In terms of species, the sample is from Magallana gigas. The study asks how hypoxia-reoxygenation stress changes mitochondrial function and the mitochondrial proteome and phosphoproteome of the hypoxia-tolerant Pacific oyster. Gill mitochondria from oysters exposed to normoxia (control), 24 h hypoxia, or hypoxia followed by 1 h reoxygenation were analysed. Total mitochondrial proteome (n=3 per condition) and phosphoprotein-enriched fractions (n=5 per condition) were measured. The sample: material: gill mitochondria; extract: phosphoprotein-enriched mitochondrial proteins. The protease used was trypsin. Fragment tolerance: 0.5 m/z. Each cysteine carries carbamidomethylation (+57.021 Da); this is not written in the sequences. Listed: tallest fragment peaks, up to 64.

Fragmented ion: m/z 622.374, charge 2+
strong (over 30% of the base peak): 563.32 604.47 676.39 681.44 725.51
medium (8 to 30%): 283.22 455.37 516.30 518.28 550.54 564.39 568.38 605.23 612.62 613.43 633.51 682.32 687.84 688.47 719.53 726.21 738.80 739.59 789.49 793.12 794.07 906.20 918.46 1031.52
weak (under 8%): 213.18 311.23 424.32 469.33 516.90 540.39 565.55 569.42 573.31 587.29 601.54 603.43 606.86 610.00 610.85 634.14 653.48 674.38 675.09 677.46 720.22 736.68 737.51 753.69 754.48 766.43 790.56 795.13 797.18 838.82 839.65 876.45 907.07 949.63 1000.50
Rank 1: LVLELLPYGAR (confident, 99%)
Modifications: none; Monoisotopic mass: 1242.7336 Da; Bonds covered: 5 of 10; Precursor neutral mass: 1242.733 Da; Residues the ladder does not order: L1-V2, P7-R11
Annotated peaks:
  213.18 b2
  455.37 b4
  516.30 y9++
  540.39 a5
  563.32 y5
  564.39 y5 M+1
  568.38 b5
  569.42 b5 M+1
  613.43 precursor-H2O++
  653.48 a6
  676.39 y6
  677.46 y6 M+1
  681.44 b6
  682.32 b6 M+1
  789.49 y7
  790.56 y7 M+1
  918.46 y8
  1031.52 y9